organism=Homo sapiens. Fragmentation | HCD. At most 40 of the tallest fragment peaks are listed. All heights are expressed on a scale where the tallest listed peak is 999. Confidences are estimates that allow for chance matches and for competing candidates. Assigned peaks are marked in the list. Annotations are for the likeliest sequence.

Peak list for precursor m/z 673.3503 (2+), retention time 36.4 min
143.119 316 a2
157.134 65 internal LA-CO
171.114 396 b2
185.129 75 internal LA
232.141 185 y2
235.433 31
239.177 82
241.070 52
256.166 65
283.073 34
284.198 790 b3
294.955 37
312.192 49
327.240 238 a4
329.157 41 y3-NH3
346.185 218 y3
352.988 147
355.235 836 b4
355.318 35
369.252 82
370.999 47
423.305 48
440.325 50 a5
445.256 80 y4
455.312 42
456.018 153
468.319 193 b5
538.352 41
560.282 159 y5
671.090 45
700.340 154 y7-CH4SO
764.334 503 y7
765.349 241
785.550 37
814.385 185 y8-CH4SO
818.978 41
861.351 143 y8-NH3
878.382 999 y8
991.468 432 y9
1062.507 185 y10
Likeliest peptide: AVLAINGM(ox)DVNGR
Assignment confidence: 0.99
Mods: oxidation on M8; Chemical formula: C55H96N18O19S; Precursor mass error: +3.0 ppm; Share of listed intensity explained: 83%; Species: Homo sapiens; Measured neutral mass: 1344.686 Da